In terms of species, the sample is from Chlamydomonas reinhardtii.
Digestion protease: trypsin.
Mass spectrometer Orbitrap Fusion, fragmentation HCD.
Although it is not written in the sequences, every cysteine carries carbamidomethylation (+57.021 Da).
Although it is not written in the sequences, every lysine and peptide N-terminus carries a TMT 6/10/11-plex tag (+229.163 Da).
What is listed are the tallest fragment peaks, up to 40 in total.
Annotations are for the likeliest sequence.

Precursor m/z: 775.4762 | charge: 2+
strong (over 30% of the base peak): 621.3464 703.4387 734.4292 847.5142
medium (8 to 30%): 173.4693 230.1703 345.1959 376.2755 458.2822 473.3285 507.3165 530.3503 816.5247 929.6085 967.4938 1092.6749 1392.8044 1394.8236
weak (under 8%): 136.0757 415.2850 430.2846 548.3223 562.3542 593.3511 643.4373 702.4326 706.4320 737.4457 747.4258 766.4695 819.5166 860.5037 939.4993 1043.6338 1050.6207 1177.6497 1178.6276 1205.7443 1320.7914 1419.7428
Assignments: 136.08: imm. Y; 230.17: whole tag; 345.20: b1; 376.28: y1; 430.28: a2; 458.28: b2; 507.32: y2; 593.35: a3; 621.35: b3; 703.44: y4; 706.43: a4; 734.43: b4; 766.47: precursor-H2O++; 816.52: y5; 819.52: a5; 847.51: b5; 929.61: y6; 1043.63: b7; 1092.67: y7; 1205.74: y8
Likeliest peptide: DLYLLPVMK [firm]
Chemical formula: C68[13C]8H126N12[15N]2O17S; Precursor mass error: +1.5 ppm; Matched intensity: 71%; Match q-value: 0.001; Species: Chlamydomonas reinhardtii; Observed mass: 1548.938 Da; Order taken from the database: P6-V7